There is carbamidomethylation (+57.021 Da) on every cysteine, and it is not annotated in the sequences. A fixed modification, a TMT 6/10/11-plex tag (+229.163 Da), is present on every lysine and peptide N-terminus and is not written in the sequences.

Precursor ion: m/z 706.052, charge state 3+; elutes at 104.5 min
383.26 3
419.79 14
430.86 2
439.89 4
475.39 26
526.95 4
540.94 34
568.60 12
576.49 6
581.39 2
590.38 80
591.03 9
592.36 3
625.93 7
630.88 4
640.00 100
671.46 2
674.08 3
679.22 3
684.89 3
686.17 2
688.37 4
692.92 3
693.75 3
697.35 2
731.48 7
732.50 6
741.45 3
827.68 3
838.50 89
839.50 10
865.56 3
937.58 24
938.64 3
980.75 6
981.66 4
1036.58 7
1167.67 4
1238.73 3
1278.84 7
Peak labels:
mz,ion
741.45,y(6)
838.50,y(7)
419.79,y(7)²⁺
937.58,y(8)
1036.58,y(9)
1167.67,y(10)
1238.73,y(11)
383.26,b(5)²⁺
439.89,b(6)²⁺
475.39,b(7)²⁺
540.94,b(8)²⁺
590.38,b(9)²⁺
1278.84,b(10)
640.00,b(10)²⁺
865.56,b(14)²⁺
581.39,b(9)-H2O²⁺
839.50,y(7) 13C
938.64,y(8) 13C
Likeliest peptide: VPTHTLAMVVPPQEPDR
Match confidence: firm, 99%
PTMs: only the fixed ones; Formula: C91[13C]4H155N24[15N]O27S; Matched intensity: 81%; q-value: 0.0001; From protein: Ankyrin repeat and KH domain-containing protein 1 (ANKHD1, Q8IWZ3); Observed mass: 2115.134 Da

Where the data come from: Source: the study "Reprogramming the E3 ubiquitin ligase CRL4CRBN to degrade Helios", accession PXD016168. Sample source (organism): Homo sapiens. The sample: run type: fraction series; strain: Jurkat; material: cells; health: T-cell acute lymphoblastic leukemia cell line; time: 4 hours; tmt channels: vehicle (DMSO) x3, ALV1 1 µM, ALV2 1 µM; fraction: 21. Enzyme used for proteolysis: trypsin. Recorded with CID fragmentation (instrument: Orbitrap Fusion Lumos). Fragment masses are of low resolution, good to about 0.5 m/z.